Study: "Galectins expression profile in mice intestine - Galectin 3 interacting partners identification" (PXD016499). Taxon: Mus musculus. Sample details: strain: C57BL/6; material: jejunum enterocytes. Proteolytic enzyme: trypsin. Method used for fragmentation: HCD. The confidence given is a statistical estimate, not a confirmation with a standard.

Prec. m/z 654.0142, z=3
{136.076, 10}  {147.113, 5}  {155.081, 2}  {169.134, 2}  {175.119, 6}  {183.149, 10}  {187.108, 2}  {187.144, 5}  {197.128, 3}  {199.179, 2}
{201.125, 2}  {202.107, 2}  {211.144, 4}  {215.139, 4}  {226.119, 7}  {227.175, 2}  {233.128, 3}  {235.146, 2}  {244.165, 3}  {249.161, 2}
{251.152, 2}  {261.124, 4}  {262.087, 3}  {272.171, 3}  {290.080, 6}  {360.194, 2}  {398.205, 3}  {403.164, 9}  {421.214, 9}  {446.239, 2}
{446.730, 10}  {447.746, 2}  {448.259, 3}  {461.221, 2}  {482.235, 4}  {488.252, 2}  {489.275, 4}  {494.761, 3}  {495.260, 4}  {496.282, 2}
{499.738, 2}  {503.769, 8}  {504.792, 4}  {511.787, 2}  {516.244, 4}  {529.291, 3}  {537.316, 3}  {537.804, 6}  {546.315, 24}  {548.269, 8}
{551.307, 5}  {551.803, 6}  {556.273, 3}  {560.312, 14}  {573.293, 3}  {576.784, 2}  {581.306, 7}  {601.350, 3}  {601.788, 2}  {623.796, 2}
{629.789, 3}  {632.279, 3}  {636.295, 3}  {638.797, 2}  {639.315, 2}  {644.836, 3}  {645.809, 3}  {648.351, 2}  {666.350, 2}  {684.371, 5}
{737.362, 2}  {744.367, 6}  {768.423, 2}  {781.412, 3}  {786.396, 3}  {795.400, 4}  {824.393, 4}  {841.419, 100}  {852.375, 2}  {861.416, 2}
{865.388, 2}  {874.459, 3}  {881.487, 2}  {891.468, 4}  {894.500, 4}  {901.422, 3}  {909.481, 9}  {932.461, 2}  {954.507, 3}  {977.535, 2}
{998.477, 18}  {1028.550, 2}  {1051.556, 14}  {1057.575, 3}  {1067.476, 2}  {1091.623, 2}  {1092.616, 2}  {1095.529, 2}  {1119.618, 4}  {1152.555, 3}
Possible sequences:
1. (ac)-IDREKPQPIPYVYGSR	0.80
Observed mass: 1959.021 Da
Identified fragments: y7 841.42; b9²⁺ 560.31; y9 1051.56; Imm-Y 136.08; b7-NH3²⁺ 446.73; int. PI-CO 183.15; b7 909.48; y7²⁺ 421.21; b8²⁺ 503.77; int. PQ 226.12; y5 581.31; y1 175.12; y6 744.37; b9-NH3²⁺ 551.80; b9-H2O²⁺ 551.31; b5 684.37; y4 482.24; b8-NH3²⁺ 495.26; b7-H2O 891.47; int. PY 261.12; b9 1119.62; int. PI 211.14; y7-NH3 824.39; b4 556.27; int. PY-CO 233.13; b8-H2O²⁺ 494.76; y8 954.51; int. PYV 360.19; a9 1091.62; a7 881.49; b7-H2O²⁺ 446.24